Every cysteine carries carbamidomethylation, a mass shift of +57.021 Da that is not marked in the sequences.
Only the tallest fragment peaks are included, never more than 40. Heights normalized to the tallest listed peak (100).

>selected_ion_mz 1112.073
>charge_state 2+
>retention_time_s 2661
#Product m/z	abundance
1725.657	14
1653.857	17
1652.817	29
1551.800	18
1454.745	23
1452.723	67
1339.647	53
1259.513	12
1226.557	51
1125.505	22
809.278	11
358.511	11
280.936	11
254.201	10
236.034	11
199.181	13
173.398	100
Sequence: LLADGTTVLLTTQ[Deamidated]YLEEADR
Assignment confidence: 75%
Neutral mass: 2222.131 Da
Labelled peaks: y9 1125.505, y10 1226.557, y11 1339.647, y12 1452.723, y13 1551.800, y14 1652.817, a2 199.181

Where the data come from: Source organism: Ferrimicrobium acidiphilum DSM 19497. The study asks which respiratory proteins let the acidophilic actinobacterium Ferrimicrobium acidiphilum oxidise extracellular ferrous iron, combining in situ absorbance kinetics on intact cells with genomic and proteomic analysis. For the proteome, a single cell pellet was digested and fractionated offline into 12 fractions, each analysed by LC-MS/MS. Sample details: run type: fraction series; strain: DSM 19497; material: cells; fraction: basic reverse phase fraction 10. The digest was prepared with trypsin. Mass spectrometer: Orbitrap Fusion. Fragmentation method: HCD.